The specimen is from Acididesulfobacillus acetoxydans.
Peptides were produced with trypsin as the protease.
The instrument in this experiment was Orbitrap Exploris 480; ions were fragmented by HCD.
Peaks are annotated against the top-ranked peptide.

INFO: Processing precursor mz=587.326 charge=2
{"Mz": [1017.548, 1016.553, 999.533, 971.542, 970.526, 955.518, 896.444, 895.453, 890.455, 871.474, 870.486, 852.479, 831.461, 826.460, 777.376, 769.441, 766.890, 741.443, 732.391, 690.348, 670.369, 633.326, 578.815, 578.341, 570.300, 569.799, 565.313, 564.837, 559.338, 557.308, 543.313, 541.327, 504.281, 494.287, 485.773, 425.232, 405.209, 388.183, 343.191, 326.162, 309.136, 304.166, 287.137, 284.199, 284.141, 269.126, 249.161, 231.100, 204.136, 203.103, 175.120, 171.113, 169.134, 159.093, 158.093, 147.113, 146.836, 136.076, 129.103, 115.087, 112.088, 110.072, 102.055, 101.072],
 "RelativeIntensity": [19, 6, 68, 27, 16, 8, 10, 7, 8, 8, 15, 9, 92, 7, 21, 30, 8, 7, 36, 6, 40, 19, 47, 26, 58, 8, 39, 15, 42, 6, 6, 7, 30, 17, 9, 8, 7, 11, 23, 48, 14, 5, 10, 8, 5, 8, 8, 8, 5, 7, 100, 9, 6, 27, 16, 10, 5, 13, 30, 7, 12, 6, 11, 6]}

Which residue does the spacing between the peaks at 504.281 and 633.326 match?
The gap comes to 129.045. The residue that fits is glutamate (E), residue mass 129.043.

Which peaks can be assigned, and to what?
175.12 -> y1+, 304.17 -> y2+, 405.21 -> y3+, 504.28 -> y4+, 633.33 -> y5+, 732.39 -> y6+, 831.46 -> y7+, 494.29 -> y8++, 343.19 -> b2+, 541.33 -> b4+, 670.37 -> b5+, 769.44 -> b6+, 870.49 -> b7+, 999.53 -> b8+, 158.09 -> y1-NH3+, 287.14 -> y2-NH3+, 388.18 -> y3-NH3+, 970.53 -> y8-NH3+, 485.77 -> y8-NH3++, 326.16 -> b2-NH3+, 425.23 -> b3-NH3+, 852.48 -> b7-H2O+, 741.44 -> a6+, 971.54 -> a8+, 578.82 -> parent-NH3++, 203.10 -> internal TE-CO, 231.10 -> internal TE, 102.06 -> immonium E, 112.09 -> immonium R-NH3, 159.09 -> immonium W

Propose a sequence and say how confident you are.
WRVVEVTER
Estimated confidence: 0.99

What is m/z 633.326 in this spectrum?
It is y5+ at m/z 633.326: the last 5 residues (EVTER), charge 1+.

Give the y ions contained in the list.
y1, y2, y3, y4, y5, y6, y7 and y8.